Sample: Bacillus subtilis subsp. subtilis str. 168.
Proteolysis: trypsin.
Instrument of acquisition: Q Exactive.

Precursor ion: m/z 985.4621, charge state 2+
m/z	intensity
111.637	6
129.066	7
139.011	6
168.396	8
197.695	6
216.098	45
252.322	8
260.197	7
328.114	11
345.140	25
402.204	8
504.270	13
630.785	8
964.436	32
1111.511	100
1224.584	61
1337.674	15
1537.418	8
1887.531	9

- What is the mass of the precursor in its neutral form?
  Using (m/z − 1.00728) × 2, the mass is 1968.910 Da.

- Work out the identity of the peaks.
    216.10 b2
  260.20 y2
  328.11 b3-17
  345.14 b3
  504.27 y4
  964.44 y8
  1111.51 y9
  1224.58 y10
  1337.67 y11

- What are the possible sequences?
  TNESSNLIFTNMNDELK
ID confidence: 99%

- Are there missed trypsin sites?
  Zero.

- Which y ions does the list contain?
  y2, y4, y8, y9, y10 and y11.

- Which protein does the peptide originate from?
  ABC transporter permease YtrF (ytrF, O35005), residues 105 to 121.